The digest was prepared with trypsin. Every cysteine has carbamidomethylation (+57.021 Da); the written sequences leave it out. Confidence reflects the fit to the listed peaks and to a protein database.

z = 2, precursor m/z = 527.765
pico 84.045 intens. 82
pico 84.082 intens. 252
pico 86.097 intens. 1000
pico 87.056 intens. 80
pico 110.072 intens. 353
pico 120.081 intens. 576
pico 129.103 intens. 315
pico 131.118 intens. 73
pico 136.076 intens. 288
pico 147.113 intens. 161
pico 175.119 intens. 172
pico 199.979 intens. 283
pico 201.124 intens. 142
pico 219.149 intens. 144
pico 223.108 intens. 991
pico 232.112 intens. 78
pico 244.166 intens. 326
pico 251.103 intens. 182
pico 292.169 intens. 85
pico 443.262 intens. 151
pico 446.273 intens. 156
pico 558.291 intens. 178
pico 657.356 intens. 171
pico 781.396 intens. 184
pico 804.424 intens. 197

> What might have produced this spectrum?
SYFVDAQPK (prob. 0.99)

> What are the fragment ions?
223.108: a(2)
120.081: F immonium
244.166: y(2)
129.103: y(1)-H2O
136.076: Y immonium
84.082: K-NH3 immonium
804.424: y(7)
251.103: b(2)
558.291: y(5)
657.356: y(6)
147.113: y(1)
443.262: y(4)
84.045: Q-NH3 immonium

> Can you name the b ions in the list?
b2.

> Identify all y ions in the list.
y1, y2, y4, y5, y6 and y7.